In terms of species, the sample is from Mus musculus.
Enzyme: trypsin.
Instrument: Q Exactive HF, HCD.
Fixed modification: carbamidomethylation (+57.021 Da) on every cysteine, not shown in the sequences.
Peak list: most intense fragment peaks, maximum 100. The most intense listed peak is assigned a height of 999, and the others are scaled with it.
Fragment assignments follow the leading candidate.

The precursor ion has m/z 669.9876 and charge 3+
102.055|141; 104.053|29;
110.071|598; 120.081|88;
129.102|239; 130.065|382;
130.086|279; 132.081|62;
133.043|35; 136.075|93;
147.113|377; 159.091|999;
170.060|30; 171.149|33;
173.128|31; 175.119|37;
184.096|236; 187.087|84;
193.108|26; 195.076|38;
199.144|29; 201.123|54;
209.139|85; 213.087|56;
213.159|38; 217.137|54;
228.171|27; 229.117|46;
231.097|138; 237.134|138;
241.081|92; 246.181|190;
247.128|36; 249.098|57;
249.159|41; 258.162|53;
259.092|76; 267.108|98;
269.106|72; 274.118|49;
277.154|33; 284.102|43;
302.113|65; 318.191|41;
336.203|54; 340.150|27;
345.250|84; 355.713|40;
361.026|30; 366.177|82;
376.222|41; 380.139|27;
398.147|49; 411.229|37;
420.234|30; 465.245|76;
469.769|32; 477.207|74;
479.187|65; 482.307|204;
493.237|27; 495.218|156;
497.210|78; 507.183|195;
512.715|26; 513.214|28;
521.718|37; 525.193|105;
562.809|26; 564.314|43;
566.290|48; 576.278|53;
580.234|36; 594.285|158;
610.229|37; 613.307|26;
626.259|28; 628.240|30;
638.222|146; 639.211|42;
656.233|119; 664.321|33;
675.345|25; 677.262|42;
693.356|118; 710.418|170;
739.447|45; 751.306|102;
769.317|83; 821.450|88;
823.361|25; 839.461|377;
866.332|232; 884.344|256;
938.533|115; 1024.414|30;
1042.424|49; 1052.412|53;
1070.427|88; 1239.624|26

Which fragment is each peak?
y1 (147.113), y2 (246.181), y3 (345.250), y3^2 (173.128), y4 (482.307), y5 (710.418), y5^2 (355.713), y6 (839.461), y6^2 (420.234), y7 (938.533), y7^2 (469.769), y8^2 (562.809), b2 (259.092), b4 (525.193), b5 (656.233), b6 (769.317), b7 (884.344), b8 (1070.427), y1-H2O (129.102), y1-NH3 (130.086), y2-H2O (228.171), y6-H2O (821.450), y6-H2O^2 (411.229), b2-H2O (241.081), b4-H2O (507.183), b5-H2O (638.222), b6-H2O (751.306), b7-H2O (866.332), b8-H2O (1052.412), a1 (102.055), a2 (231.097), a5 (628.240), a8 (1042.424), internal-VV-CO (171.149), internal-VV (199.144), internal-ID-CO (201.123), internal-HV-CO (209.139), internal-ID (229.117), internal-HV (237.134), internal-EH-H2O (249.098), internal-EH (267.108), internal-HM (269.106), internal-DW-CO (274.118), internal-DW (302.113), internal-HVV (336.203), internal-K(succ)H (366.177), internal-EHM-H2O (380.139), internal-EHM (398.147), internal-K(succ)HV (465.245), internal-EK(succ)H-H2O (477.207), internal-EK(succ)H (495.218), internal-K(succ)HVV (564.314), internal-VEK(succ)H (594.285), imm(M) (104.053), imm(H) (110.071), imm(W) (159.091)

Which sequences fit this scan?
EEEHMIDWVEK(succ)HVVK
ID confidence: confident, 99%
Competing matches: n/a

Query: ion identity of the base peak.
Assignment for m/z 159.091: imm(W), i.e. the immonium ion of tryptophan.

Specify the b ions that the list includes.
b2, b4, b5, b6, b7 and b8.